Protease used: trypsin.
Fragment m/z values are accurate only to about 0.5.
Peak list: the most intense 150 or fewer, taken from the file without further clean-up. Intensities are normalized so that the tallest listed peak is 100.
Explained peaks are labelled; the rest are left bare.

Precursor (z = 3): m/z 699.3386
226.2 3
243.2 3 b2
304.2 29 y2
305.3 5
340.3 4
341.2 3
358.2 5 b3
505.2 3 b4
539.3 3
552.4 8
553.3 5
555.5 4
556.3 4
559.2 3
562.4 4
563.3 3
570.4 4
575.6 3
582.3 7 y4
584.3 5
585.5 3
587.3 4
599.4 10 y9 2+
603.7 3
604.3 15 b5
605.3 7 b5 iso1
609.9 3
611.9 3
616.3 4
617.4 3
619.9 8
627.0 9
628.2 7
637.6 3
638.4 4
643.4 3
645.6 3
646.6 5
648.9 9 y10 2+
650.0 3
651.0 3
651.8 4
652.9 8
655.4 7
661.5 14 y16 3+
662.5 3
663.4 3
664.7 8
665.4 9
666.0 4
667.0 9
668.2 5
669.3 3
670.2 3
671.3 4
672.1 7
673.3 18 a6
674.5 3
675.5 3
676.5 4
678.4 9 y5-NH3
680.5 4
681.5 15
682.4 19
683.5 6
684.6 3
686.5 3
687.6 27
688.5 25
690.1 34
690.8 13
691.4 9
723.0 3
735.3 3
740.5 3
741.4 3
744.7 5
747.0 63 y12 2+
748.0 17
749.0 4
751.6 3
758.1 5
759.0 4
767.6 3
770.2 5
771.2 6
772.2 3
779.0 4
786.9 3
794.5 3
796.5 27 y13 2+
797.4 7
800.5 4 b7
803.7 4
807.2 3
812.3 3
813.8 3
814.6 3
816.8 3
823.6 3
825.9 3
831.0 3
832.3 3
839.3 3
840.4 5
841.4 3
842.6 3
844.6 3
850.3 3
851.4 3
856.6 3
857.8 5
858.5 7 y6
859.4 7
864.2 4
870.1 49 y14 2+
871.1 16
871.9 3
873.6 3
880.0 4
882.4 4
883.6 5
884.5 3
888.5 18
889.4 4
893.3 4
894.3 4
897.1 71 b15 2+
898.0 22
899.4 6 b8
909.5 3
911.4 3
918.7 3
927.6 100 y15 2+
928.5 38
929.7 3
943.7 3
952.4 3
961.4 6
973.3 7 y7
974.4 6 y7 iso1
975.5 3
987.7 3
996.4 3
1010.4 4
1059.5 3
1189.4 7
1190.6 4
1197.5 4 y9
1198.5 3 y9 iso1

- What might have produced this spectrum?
  NKDFVPVVSHDYIYDER
Assignment confidence: confident, 99%